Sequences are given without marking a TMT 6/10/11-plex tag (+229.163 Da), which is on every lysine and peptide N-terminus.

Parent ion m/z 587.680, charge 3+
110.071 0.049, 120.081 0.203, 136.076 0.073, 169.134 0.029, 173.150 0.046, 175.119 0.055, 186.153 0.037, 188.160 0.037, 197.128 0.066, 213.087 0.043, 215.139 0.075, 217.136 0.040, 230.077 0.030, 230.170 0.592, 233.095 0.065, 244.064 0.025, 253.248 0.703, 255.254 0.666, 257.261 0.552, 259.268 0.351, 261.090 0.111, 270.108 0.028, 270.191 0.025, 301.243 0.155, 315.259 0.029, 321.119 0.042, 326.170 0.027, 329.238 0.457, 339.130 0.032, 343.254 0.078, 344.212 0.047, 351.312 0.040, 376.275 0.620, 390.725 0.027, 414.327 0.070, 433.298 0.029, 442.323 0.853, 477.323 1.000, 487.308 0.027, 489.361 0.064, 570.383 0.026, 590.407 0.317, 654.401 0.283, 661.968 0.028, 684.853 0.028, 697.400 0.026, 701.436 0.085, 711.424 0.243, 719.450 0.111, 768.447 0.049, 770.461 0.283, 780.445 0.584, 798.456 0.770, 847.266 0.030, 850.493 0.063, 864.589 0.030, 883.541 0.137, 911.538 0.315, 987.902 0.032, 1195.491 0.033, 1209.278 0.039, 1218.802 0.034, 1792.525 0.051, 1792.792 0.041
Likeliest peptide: VLPDGSLMEITK [99%]
Modified residues: only the fixed ones | Monoisotopic mass: 1760.0160 Da | Matched intensity: 66% | Cleavages seen: 10 of 11 | Protein match: Enoyl-[acyl-carrier-protein] reductase [NADH], chloroplastic (KIW84_074015, A0A9D4VSL7) | Location: 148-159 | Precursor neutral mass: 1760.018 Da | Stretches of unproven order: P3-D4
Identified fragments:
* 376.28 = y1+ +K
* 477.32 = y2+ +T
* 590.41 = y3+ +I
* 719.45 = y4+ +E
* 850.49 = y5+ +M
* 329.24 = b1+ +V
* 442.32 = b2+ +L
* 654.40 = b4+ +PD
* 711.42 = b5+ +G
* 798.46 = b6+ +S
* 911.54 = b7+ +L
* 701.44 = y4-H2O+
* 780.45 = b6-H2O+
* 301.24 = a1+
* 414.33 = a2+
* 770.46 = a6+
* 883.54 = a7+
* 197.13 = IT-H2O internal
* 213.09 = PD internal
* 215.14 = IT internal
* 233.10 = ME-CO internal
* 261.09 = ME internal
* 270.11 = PDG internal
* 326.17 = LPD internal
* 230.17 = tag ion

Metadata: This sample is of Lathyrus oleraceus subsp. oleraceus origin. The sample: material: seed protein isolate. The peptides result from digestion with trypsin. The spectra were recorded on Q Exactive.